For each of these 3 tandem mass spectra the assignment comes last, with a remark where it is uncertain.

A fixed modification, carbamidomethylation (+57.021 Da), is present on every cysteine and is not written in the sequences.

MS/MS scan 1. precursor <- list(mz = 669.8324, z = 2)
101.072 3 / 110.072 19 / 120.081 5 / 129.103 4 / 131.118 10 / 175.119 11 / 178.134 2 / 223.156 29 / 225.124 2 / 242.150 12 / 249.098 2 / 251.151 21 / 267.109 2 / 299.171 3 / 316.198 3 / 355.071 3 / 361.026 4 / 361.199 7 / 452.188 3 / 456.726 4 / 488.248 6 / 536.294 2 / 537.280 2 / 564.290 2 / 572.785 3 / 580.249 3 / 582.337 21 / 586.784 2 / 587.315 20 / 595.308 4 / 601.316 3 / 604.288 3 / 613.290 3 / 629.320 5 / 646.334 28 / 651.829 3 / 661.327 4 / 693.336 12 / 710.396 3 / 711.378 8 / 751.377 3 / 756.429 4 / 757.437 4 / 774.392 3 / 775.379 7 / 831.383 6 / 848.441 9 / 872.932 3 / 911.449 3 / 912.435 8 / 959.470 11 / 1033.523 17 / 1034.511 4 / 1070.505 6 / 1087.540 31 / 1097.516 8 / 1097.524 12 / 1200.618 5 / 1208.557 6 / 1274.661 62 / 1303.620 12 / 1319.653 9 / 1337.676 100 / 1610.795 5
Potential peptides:
  LQGQHQ[Deamidated]PM[Oxidation]QVR | almost certain, 98%
Modified residues: deamidation on Q6 and oxidation on M8; Calculated monoisotopic mass: 1337.6510 Da; Observed mass: 1337.650 Da
Annotated peaks: 101.07 is immonium Q; 110.07 is immonium H; 175.12 is y1+; 225.12 is b2-NH3+; 242.15 is b2+; 299.17 is b3+; 452.19 is GQHQ[Deamidated] internal; 456.73 is y7++; 536.29 is a5+; 564.29 is b5+; 582.34 is y5-CH4SO+; 613.29 is y10++; 646.33 is y5+; 661.33 is parent-NH3++; 693.34 is b6+; 711.38 is y6-CH4SO+; 775.38 is y6+; 848.44 is y7-CH4SO+; 912.44 is y7+; 1033.52 is y9-CH4SO+; 1097.52 is y9+; 1208.56 is y10-NH3+

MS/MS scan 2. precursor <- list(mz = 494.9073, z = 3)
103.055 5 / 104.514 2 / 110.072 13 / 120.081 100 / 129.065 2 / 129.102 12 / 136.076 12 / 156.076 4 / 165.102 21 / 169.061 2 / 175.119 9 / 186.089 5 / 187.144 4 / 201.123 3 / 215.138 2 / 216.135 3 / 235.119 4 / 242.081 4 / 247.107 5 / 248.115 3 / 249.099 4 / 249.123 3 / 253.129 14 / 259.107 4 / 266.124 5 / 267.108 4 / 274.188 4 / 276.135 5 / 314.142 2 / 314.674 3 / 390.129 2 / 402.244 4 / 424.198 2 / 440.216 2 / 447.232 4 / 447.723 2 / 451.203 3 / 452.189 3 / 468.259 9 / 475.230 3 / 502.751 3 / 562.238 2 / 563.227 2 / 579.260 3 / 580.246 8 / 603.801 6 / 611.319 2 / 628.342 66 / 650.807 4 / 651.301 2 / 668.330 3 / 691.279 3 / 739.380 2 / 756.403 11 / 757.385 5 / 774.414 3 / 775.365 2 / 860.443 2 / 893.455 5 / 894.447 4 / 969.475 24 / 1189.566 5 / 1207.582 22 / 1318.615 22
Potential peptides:
  FQGQ[Deamidated]QHQPEQVR | about even, 50%
  FQGQQ[Deamidated]HQPEQVR | less likely, 25%
  FQGQQHQ[Deamidated]PEQVR | less likely, 20%
Observed mass: 1481.700 Da
Annotated peaks for the first candidate: 110.07 is immonium H; 120.08 is immonium F; 175.12 is y1+; 186.09 is QG internal; 259.11 is b2-NH3+; 266.12 is QH internal; 274.19 is y2+; 276.14 is b2+; 314.67 is y5++; 402.24 is y3+; 447.23 is y7++; 452.19 is GQ[Deamidated]QH internal; 502.75 is y8-NH3++; 611.32 is y5-NH3+; 628.34 is y5+; 668.33 is y11++; 739.38 is y6-NH3+; 756.40 is y6+; 893.46 is y7+; 1189.57 is y10-H2O+; 1207.58 is y10+; 1318.62 is y11-NH3+

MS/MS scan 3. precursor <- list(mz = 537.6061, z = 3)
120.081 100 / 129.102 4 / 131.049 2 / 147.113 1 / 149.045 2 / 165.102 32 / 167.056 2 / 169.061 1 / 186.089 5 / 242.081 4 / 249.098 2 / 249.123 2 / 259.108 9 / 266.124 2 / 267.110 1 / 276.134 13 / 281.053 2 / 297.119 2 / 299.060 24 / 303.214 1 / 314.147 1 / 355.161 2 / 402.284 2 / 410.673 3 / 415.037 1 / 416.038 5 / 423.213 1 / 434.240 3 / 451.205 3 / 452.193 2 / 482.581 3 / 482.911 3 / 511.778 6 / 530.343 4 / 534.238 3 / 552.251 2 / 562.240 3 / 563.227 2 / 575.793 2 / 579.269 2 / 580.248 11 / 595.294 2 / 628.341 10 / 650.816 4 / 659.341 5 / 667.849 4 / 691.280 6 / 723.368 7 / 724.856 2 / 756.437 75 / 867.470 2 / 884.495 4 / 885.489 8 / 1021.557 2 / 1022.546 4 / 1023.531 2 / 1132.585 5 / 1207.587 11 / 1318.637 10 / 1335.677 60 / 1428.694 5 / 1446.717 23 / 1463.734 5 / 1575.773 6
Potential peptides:
  FQGQQHQ[Deamidated]PEQVRK | more likely than not, 65%
  FQGQQ[Deamidated]HQPEQVRK | less likely, 20%
  FQGQ[Deamidated]QHQPEQVRK | less likely, 10%
Observed mass: 1609.796 Da
Annotated peaks for the first candidate: 120.08 is immonium F; 129.10 is y1-H2O+; 147.11 is y1+; 186.09 is QG internal; 259.11 is b2-NH3+; 266.12 is QH internal; 267.11 is HQ[Deamidated] internal; 276.13 is b2+; 303.21 is y2+; 314.15 is QGQ internal; 355.16 is b6-NH3++; 402.28 is y3+; 434.24 is y7-H2O++; 451.21 is GQQH internal; 511.78 is y8++; 530.34 is y4+; 575.79 is y9++; 659.34 is y11-H2O++; 723.37 is y12-H2O++; 756.44 is y6+; 867.47 is y7-H2O+; 885.49 is y7+; 1022.55 is y8+; 1132.59 is y9-H2O+; 1318.64 is y11-NH3+; 1335.68 is y11+; 1446.72 is y12-NH3+; 1463.73 is y12+

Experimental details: The origin of the sample is Arabidopsis thaliana. The protease used was trypsin. The spectra were recorded on Q Exactive. Note that fragments of known charge are reported as if singly charged.